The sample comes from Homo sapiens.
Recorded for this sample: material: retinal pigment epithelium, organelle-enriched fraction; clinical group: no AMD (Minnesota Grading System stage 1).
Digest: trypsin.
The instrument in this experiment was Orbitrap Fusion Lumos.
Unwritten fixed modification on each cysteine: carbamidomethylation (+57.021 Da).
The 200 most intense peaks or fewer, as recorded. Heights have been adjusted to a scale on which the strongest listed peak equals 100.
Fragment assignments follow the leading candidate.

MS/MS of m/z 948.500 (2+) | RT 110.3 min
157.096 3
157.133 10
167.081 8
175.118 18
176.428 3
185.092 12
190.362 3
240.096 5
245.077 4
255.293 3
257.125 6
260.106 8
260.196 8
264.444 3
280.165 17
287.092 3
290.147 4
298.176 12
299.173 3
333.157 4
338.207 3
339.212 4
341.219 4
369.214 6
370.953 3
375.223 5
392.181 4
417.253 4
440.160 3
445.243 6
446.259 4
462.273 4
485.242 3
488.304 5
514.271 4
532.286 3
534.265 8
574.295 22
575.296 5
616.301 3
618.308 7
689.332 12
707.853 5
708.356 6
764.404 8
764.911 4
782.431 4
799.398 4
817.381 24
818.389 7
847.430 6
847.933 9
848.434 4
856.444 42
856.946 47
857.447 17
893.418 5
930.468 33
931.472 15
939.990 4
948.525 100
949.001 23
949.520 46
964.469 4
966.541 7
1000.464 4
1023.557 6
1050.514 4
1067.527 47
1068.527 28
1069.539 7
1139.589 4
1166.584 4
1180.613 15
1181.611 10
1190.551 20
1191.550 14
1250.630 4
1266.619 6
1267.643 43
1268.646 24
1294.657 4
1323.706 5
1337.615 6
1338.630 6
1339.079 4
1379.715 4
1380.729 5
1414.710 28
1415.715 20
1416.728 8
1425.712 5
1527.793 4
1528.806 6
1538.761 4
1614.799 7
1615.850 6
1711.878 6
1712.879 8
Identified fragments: 157.10 internal-PS-CO; 157.13 a2; 167.08 internal-PS-H2O; 175.12 y1; 185.09 internal-PS; 280.17 internal-LPS-H2O; 290.15 y2; 298.18 internal-LPS; 341.22 a4; 369.21 b4; 445.24 internal-PSLF; 534.27 y9^2; 574.30 y5; 575.30 y5 M+1; 689.33 y6; 707.85 y12^2; 708.36 y12^2 M+1; 764.40 y13^2; 764.91 y13^2 M+1; 799.40 y14-NH3^2; 817.38 y7; 818.39 y7 M+1; 847.43 y15-H2O^2; 847.93 y15-NH3^2; 848.43 y15-NH3^2 M+1; 856.44 y15^2; 856.95 y15^2 M+1; 857.45 y15^2 M+2; 930.47 y8; 931.47 y8 M+1; 939.99 precursor-NH3^2; 966.54 b9; 1067.53 y9; 1068.53 y9 M+1; 1069.54 y9 M+2; 1180.61 y10; 1181.61 y10 M+1; 1250.63 y11-NH3; 1267.64 y11; 1268.65 y11 M+1; 1414.71 y12; 1415.72 y12 M+1; 1416.73 y12 M+2; 1527.79 y13; 1528.81 y13 M+1; 1711.88 y15; 1712.88 y15 M+1
Candidate sequences:
  ALPSLFSLHLQDNAVDR - 0.99
Modified residues: none
Calculated monoisotopic mass: 1894.9901 Da
Share of listed intensity explained: 61%
Bonds covered: 12 of 16
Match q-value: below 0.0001
Taxon: Homo sapiens
Order taken from the database: A1-L2, P3-S4, N13-V15